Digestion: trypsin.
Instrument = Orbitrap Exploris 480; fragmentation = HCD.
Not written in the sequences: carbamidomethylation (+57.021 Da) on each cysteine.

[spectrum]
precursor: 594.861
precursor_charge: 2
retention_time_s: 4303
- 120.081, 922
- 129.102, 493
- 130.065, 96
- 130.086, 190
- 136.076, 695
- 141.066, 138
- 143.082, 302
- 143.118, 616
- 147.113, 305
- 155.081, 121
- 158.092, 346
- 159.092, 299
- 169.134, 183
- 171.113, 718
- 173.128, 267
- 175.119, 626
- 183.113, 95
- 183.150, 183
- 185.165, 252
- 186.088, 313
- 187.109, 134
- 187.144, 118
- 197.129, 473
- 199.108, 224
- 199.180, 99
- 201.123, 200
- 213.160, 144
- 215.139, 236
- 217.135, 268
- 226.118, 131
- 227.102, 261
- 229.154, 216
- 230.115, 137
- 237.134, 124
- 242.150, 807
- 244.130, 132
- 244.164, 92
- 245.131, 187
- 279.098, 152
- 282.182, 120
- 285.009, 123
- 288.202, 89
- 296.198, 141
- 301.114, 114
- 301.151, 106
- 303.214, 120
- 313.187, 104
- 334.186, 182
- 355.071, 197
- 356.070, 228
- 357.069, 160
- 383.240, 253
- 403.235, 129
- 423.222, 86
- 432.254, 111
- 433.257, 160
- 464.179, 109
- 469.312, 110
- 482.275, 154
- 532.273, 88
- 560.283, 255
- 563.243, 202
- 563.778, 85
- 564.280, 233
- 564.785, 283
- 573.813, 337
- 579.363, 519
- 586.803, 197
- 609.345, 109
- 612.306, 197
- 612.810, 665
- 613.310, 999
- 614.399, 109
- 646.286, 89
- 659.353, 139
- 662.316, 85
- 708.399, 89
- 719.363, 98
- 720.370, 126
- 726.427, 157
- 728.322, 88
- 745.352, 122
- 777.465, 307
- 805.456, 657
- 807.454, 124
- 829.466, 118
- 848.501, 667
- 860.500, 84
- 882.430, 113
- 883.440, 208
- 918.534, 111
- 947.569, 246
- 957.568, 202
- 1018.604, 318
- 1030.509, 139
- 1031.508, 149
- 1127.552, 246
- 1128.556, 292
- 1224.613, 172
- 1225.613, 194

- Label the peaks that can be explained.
  y1: 175.119
y2: 288.202
y5: 614.399
y6: 777.465
y7: 848.501
y8: 947.569
y9: 1018.604
b2: 171.113
b3: 242.150
y1-NH3: 158.092
a2: 143.118
int AAVA: 313.187
imm Y: 136.076

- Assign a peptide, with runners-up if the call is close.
  VAAVAYNVLLR
Confidence: confident, 99%
Could also be: none close

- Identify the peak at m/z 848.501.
  At m/z 848.501 the ion is y7, which denotes the last 7 residues (AYNVLLR), charge 1+.

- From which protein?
  Mitochondrial porin (POR1, A0ABP0C614, Sporothrix eucalyptigena), residues 242 to 252 (shared; other genes: 1).